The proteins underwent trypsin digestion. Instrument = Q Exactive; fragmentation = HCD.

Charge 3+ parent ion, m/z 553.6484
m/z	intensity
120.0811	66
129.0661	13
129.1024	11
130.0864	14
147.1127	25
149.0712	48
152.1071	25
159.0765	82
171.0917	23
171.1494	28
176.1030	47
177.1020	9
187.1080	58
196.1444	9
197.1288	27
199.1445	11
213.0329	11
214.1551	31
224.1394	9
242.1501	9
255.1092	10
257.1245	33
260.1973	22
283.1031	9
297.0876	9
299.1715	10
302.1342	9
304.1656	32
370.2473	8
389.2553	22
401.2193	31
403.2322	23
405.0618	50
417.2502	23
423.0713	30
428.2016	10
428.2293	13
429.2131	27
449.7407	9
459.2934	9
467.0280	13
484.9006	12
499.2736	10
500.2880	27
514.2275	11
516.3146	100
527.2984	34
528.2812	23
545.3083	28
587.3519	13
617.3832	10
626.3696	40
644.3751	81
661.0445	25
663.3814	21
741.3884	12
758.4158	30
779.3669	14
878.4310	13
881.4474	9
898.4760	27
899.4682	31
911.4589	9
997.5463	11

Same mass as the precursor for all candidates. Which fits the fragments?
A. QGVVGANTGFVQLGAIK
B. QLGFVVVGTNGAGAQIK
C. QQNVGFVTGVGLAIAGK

B fits best. b and y ions with a match: 2 for A, 10 for B and 3 for C.

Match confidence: confident, 99%
Assignments:
y5: 516.3146
int(GT): 159.0765
b6: 644.3751
F immonium: 120.0811
b6-H2O: 626.3696
b5-H2O: 527.2984
int(GAQ): 257.1245
int(GFV): 304.1656
a2: 214.1551
y8: 758.4158
int(VV-CO): 171.1494
b5: 545.3083
b4-NH3: 429.2131
y10-H2O: 898.4760
y1: 147.1127
int(LGFV): 417.2502
int(GFVV): 403.2322
b5-NH3: 528.2812
y2: 260.1973
y1-NH3: 130.0864
y6: 587.3519
b4-H2O: 428.2293
int(GA): 129.0661
y8-NH3: 741.3884
int(VV): 199.1445
y1-H2O: 129.1024
b10-H2O: 997.5463
b3: 299.1715
y11-H2O 2+: 499.2736
b2-H2O: 224.1394
b2: 242.1501
y4: 459.2934
y10-H2O 2+: 449.7407
y3-H2O: 370.2473